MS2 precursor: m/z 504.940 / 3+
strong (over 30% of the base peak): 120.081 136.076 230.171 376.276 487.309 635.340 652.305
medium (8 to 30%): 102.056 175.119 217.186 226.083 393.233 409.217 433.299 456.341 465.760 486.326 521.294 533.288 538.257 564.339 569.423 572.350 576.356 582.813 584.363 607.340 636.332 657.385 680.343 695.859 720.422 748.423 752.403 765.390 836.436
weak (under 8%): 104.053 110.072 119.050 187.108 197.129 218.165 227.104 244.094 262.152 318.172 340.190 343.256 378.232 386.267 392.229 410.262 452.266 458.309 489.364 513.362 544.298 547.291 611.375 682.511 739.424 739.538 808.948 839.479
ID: (tmt)-YQNLLNEFSR, 0.99
Modifications: a TMT 6/10/11-plex tag on the N-terminus; Molecular formula: C65[13C]4H106N17[15N]O20; Intensity explained: 50%; Cleavages seen: 9 of 9; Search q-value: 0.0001; Species: Rattus norvegicus; Measured neutral mass: 1511.798 Da
What each peak is:
102.056: imm E
120.081: imm F
136.076: imm Y
175.119: y1
226.083: internal NE-H2O
230.171: whole tag
244.094: internal NE
262.152: y2
393.233: b1
409.217: y3
521.294: b2
538.257: y4
607.340: a3
635.340: b3
652.305: y5
720.422: a4
748.423: b4
765.390: y6

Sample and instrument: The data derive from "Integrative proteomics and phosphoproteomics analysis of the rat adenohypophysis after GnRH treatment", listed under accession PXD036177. In terms of species, the sample is from Rattus norvegicus. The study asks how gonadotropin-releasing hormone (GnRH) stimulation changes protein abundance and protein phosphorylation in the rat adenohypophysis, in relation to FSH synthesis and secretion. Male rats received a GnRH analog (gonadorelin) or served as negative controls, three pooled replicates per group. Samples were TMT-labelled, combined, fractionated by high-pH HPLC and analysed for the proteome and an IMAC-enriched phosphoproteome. Experimental condition: material: adenohypophysis; multiplexed conditions: negative control and GnRH (gonadorelin) treated. Proteolysis was carried out with trypsin. Fragmentation: HCD; instrument: Q Exactive HF.